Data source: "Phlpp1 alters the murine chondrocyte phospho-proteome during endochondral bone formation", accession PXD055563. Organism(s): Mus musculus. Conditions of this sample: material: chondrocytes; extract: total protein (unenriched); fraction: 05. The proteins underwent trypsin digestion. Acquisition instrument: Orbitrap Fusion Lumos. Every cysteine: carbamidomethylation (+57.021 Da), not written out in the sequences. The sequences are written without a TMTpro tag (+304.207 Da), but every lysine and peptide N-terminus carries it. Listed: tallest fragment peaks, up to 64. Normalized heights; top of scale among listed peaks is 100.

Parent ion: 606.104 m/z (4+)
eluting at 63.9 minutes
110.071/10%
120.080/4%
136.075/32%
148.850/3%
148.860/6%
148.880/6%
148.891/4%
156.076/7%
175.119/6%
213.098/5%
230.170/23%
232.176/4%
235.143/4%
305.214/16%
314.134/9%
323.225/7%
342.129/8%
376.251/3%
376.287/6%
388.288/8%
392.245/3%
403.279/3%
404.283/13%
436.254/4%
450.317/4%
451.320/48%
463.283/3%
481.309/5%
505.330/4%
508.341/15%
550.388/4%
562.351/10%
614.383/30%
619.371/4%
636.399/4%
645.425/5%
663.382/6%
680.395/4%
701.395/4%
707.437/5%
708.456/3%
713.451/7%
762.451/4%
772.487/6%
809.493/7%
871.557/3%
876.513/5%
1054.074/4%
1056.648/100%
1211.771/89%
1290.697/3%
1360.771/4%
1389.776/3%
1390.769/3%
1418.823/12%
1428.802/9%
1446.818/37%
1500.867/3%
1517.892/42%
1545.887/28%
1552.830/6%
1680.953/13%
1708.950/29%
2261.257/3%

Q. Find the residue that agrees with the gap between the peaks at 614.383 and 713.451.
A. The separation is 99.068, consistent with valine (V) at residue mass 99.068.

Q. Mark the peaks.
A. imm. Y at 136.075, whole tag at 305.214, b1 at 392.245, y1 at 451.320, y2 at 614.383, b6++ at 680.395, y3 at 713.451, y4 at 876.513, a7 at 1418.823, b7-H2O at 1428.802, b7 at 1446.818, a8 at 1517.892, b8 at 1545.887, a9 at 1680.953, b9 at 1708.950

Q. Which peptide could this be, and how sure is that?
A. SRKESYSVYVYK - confident

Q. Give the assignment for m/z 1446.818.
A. The peak at m/z 1446.818 comes from b7, that is, the first 7 residues (SRKESYS), charge 1+.

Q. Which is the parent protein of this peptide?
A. Histone H2B type 1-C/E/G (H2bc4, Q6ZWY9), residues 33 to 44; it is shared, with other genes numbering 12.